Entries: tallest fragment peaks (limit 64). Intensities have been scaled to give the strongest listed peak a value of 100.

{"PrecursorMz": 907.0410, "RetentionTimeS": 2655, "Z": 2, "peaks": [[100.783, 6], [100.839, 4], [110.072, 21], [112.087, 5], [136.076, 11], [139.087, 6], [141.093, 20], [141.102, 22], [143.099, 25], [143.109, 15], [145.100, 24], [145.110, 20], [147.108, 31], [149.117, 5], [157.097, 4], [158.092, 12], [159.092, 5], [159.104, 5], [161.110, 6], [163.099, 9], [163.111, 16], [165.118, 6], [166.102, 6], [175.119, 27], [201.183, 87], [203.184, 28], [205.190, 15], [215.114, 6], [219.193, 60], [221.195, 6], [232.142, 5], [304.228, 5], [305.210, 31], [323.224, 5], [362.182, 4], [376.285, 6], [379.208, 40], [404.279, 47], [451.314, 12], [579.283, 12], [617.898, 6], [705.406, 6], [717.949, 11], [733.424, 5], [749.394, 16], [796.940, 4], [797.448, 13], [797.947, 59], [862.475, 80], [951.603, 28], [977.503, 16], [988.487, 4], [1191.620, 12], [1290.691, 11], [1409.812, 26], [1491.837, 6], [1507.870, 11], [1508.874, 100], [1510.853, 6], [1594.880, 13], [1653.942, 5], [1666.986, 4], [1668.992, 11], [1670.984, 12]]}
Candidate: [+304.2054]-VK[+304.2054]DIGLAEFGR [0.99]
PTMs: an iTRAQ 8-plex tag on the N-terminus and an iTRAQ 8-plex tag on K2; Mass error: -2.5 ppm; Bonds covered: 8 of 10; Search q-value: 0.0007; Source protein: Adenosylhomocysteinase (PMIC02512_LOCUS4462, A0A7S2TE41); Residues: 21-31; Stretches of unproven order: G5-L6, A7-E8
Matched peaks: 112.087 = immonium R-NH3, 158.092 = y1-NH3, 175.119 = y1, 215.114 = y2-NH3, 232.142 = y2, 305.210 = cleaved tag, 362.182 = y3-NH3, 376.285 = a1, 379.208 = y3, 404.279 = b1, 579.283 = y5, 617.898 = b6++, 705.406 = y10++, 717.949 = b8++, 749.394 = y7, 862.475 = y8, 951.603 = b3, 977.503 = y9, 1409.812 = y10

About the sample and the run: Sample from Prorocentrum donghaiense. Recorded for this sample: material: cells; medium: K medium in filtered seawater (30 psu); itraq mix: 19, 22, 25 and 28 °C, two biological replicates each. Proteins were proteolysed with trypsin. Instrument and fragmentation method: Q Exactive, HCD.